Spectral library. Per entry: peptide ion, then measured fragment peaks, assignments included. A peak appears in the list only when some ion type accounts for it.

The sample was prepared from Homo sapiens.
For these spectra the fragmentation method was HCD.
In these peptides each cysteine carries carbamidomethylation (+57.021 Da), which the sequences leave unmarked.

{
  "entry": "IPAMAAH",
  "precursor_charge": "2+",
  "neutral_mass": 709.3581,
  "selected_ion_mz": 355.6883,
  "MZ": [299.145, 156.077, 500.230, 429.193, 597.282, 227.115, 110.072, 169.098, 141.103, 298.152, 442.214, 300.140, 371.176, 274.123, 183.150, 203.086, 211.145, 209.104, 175.091, 345.161],
  "height": [100, 75, 62, 39, 28, 26, 25, 23, 22, 18, 15, 14, 13, 9, 8, 5, 4, 4, 2, 2],
  "assignment": ["y6^2", "y1", "y5", "y4", "y6", "y2", "imm. H", "internal PA", "internal PA-28", "y3", "internal PAMAA", "internal PAM", "internal PAMA", "internal AMA", "a2", "internal AM", "b2", "y2-18", "internal AM-28", "internal AMAA"]
}
ID confidence: confident

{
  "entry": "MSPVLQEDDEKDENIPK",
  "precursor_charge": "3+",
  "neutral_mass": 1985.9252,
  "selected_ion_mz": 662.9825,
  "MZ": [244.165, 786.870, 590.290, 169.133, 885.432, 191.084, 197.128, 884.931, 836.405, 219.079, 721.818, 226.154, 1331.586, 928.950, 147.112, 715.360, 730.832, 730.328, 477.748, 486.751, 928.447, 242.149, 600.335, 310.211, 666.304, 721.325, 284.160, 1202.551, 972.501, 619.305, 843.451, 544.267, 471.292, 657.303, 567.313],
  "height": [100, 73, 58, 52, 39, 36, 33, 33, 27, 21, 19, 15, 15, 14, 14, 14, 13, 11, 10, 9, 9, 8, 8, 8, 7, 6, 6, 6, 5, 5, 5, 5, 5, 4, 4],
  "assignment": ["y2", "y13^2", "y15^3", "internal PV-28", "y15^2 isotope", "a2", "internal PV", "y15^2", "y14^2", "b2", "y12-17^2", "y2-18", "y11", "y16^2 isotope", "y1", "y6", "y12^2 isotope", "y12^2", "y8-18^2", "y8^2", "y16^2", "internal LQ", "y5", "internal PVL", "y11^2", "y12-18^2", "internal SPV", "y10", "y8", "y16^3", "y7", "y9^2", "y4", "precursor-17^3", "internal PVLQE"]
}
ID confidence: confident